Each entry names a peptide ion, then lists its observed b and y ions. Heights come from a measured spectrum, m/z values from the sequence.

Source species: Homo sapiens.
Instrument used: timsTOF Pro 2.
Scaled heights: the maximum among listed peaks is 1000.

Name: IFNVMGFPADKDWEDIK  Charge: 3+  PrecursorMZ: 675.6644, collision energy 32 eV
[
261.16:569 [b2]
375.20:606 [b3]
375.22:125 [y3]
403.19:356 [y6^2+]
474.27:425 [b4]
605.31:581 [b5]
608.80:725 [y10^2+]
662.33:431 [b6]
682.33:600 [y11^2+]
690.35:538 [y5]
710.84:650 [y12^2+]
776.36:531 [y13^2+]
825.88:888 [b14^2+]
825.90:344 [y14^2+]
882.92:1000 [y15^2+]
883.40:906 [b15^2+]
956.45:987 [y16^2+]
1048.49:381 [y8]
1216.58:137 [y10]
]

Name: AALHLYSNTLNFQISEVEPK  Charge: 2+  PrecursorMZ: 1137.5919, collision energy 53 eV
[
393.22:370 [b4]
472.28:1000 [y4]
506.31:247 [b5]
601.32:329 [y5]
669.37:152 [b6]
688.35:428 [y6]
756.40:325 [b7]
801.44:440 [y7]
870.45:514 [b8]
971.49:230 [b9]
1076.56:494 [y9]
1084.58:494 [b10]
1190.61:271 [y10]
1303.69:416 [y11]
1404.74:556 [y12]
1586.83:309 [b14]
]

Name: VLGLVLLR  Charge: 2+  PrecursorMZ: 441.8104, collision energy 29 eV
[
213.16:16 [b2]
270.18:61 [b3]
288.20:22 [y2]
383.27:80 [b4]
401.29:114 [y3]
482.33:6 [b5]
500.36:224 [y4]
613.44:79 [y5]
670.46:1000 [y6]
783.55:317 [y7]
]

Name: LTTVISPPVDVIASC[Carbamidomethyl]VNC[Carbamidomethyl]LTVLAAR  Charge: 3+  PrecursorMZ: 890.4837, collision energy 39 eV
[
316.19:775 [b3]
415.26:950 [b4]
430.28:908 [y4]
528.34:725 [b5]
529.35:600 [y5]
615.37:892 [b6]
630.39:517 [y6]
682.34:634 [y12^2+]
774.41:509 [y14^2+]
903.51:583 [y8]
1017.55:725 [y9]
1028.04:850 [y19^2+]
1276.65:833 [y11]
1363.68:1000 [y12]
]